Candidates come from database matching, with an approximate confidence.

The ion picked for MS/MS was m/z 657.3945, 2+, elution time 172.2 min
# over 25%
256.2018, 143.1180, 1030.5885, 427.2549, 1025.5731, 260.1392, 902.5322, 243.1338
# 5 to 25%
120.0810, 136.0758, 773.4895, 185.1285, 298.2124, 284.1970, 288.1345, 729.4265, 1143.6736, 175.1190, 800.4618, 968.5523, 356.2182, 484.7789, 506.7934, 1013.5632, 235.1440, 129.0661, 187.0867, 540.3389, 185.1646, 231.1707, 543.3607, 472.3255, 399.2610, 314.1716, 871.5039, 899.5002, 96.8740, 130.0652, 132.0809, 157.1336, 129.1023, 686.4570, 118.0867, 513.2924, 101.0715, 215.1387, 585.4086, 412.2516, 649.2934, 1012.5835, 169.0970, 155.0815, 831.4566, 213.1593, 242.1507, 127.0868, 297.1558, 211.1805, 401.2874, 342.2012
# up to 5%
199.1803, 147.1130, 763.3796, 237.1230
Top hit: (cam)-LLQESTLALLR, probability 0.65; else none of these, probability 0.35
Peak identities:
  256.2018 a2+
  143.1180 a1+
  1030.5885 y9+
  902.5322 y8+
  773.4895 y7+
  185.1285 int(LA)
  298.2124 int(LAL)
  284.1970 b2+
  1143.6736 y10+
  175.1190 y1+
  506.7934 y9-H2O++
  1013.5632 y9-NH3+
  472.3255 y4+
  399.2610 int(TLAL)
  157.1336 int(LA-CO)
  686.4570 y6+
  101.0715 imm(Q)
  215.1387 int(TL)
  585.4086 y5+
  412.2516 b3+
  1012.5835 y9-H2O+
  242.1507 int(LQ)
  401.2874 y3+

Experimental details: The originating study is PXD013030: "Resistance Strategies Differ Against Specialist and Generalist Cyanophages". Experimental condition: organism: Synechococcus; treatment: cyanophage infection. Proteins were cut into peptides with trypsin. Mass spectrometer Q Exactive, fragmentation HCD.